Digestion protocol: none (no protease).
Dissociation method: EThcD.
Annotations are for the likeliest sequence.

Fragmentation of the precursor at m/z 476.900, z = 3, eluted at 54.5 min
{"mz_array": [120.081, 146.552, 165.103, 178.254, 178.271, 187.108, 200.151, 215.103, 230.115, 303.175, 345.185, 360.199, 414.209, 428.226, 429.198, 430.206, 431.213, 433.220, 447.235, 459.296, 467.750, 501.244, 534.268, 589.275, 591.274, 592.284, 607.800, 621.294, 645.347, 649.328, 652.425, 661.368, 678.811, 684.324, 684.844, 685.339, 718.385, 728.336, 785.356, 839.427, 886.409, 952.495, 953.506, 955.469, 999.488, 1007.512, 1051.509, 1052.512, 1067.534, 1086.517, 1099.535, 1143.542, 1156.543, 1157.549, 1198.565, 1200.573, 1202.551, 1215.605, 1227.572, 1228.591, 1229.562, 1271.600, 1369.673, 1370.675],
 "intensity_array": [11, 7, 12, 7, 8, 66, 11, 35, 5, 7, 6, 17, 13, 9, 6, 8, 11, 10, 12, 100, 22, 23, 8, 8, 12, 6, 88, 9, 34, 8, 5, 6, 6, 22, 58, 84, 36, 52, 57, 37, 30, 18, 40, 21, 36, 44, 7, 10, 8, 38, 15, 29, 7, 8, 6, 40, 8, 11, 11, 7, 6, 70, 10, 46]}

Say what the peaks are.
303.175 y3 +GAR | 360.199 y4 +G | 447.235 y5 +S | 661.368 y7 +TL | 718.385 y8 +G | 428.226 y9(2+) +H | 952.495 y10 +P | 1067.534 y11 +D | 534.268 y11(2+) | 607.800 y12(2+) +F | 431.213 z5 | 645.347 z7 +TL | 839.427 z9 +HG | 1051.509 z11 +DP | 1198.565 z12 +F | 649.328 z13(2+) +V | 215.103 b2 +DV | 592.284 b12(2+) | 591.274 c5 | 728.336 c6 +H | 785.356 c7 +G | 886.409 c8 +T | 999.488 c9 +L | 1086.517 c10 +S | 1143.542 c11 +G | 1200.573 c12 +G | 1271.600 c13 +A | 430.206 y5-NH3 | 467.750 y10-H2O(2+) | 1052.512 z11+H | 187.108 a2 | 120.081 imm(F)

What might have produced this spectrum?
DVFDPHGTLSGGAR, secure, 99%

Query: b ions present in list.
b2 and b12.

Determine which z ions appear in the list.
z5, z7, z9, z11, z12 and z13.

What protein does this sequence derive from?
Structural maintenance of chromosomes protein 2 (SMC2, O95347), residues 655 to 668.